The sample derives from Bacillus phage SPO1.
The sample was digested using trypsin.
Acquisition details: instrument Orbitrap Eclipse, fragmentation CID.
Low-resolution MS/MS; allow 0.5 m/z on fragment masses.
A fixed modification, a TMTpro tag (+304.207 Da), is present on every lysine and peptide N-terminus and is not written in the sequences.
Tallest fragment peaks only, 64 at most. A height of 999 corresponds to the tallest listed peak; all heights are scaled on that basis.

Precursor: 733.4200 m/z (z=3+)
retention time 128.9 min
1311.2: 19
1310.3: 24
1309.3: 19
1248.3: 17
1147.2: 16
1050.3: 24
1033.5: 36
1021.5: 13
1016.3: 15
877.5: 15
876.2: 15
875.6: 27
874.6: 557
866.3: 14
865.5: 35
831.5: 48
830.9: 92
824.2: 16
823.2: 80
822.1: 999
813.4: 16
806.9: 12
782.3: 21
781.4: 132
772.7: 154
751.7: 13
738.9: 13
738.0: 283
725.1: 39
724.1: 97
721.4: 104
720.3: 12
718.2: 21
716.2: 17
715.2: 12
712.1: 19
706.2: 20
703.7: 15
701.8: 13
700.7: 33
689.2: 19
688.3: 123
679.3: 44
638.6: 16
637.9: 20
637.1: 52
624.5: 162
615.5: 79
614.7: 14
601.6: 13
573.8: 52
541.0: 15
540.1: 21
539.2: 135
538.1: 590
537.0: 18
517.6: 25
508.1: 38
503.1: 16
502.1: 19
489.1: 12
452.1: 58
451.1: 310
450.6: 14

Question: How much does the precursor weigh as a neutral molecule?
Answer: With 1.00728 as the proton mass, (m/z − 1.00728) × 3 = 2197.238 Da.

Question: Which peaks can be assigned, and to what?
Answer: 451.1 -> y1, 538.1 -> y2, 637.1 -> y3, 724.1 -> y4, 1033.5 -> b7, 573.8 -> b8++, 624.5 -> b9++, 738.0 -> b11++, 781.4 -> b12++, 830.9 -> b13++, 874.6 -> b14++, 508.1 -> b7-H2O++, 679.3 -> b10-H2O++, 822.1 -> b13-H2O++, 688.3 -> b10++ or b4, 772.7 -> b12-H2O++ or b12-NH3++, 452.1 -> y1 isotope, 539.2 -> y2 isotope, 637.9 -> y3 isotope, 725.1 -> y4 isotope

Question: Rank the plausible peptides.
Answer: AIAQDTELTQVSVSK
Certainty: very high, 99%
Alternative assignments: none found

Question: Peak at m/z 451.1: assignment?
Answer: m/z 451.1 = y1; the last residue (K), charge 1+.

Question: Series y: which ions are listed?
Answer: y1, y2, y3 and y4.